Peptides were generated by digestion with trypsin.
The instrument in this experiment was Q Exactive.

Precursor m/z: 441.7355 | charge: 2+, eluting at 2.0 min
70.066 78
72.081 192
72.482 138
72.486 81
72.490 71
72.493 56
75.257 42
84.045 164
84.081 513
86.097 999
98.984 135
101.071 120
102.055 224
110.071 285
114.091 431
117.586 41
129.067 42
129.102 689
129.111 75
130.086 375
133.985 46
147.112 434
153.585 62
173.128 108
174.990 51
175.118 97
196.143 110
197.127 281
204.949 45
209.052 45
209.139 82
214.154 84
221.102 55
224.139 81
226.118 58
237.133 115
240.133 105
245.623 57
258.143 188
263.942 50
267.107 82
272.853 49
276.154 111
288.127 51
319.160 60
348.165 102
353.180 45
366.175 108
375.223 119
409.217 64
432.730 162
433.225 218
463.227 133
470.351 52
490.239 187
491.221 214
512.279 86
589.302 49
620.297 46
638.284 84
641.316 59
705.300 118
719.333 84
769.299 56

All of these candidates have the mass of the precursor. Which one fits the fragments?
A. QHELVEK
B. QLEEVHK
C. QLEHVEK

The peptide is QLEHVEK (C).

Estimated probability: 98%
Matched peaks: 86.097 (immonium L/I), 129.102 (y1-18), 84.081 (immonium K-17), 147.112 (y1), 130.086 (y1-17), 110.071 (immonium H), 102.055 (immonium E), 433.225 (precursor-17^2), 491.221 (b4-17), 72.081 (immonium V), 258.143 (y2-18), 490.239 (b4-18), 84.045 (immonium E-18), 432.730 (precursor-18^2), 101.071 (a1), 375.223 (y3), 237.133 (int(HV)), 276.154 (y2), 366.175 (int(EHV)), 348.165 (int(EHV-18)), 512.279 (y4), 719.333 (b6-17), 214.154 (a2), 267.107 (int(EH)), 209.139 (int(HV-28)), 224.139 (b2-18), 641.316 (y5), 245.623 (b4-18^2), 589.302 (b5-18), 353.180 (b3-18)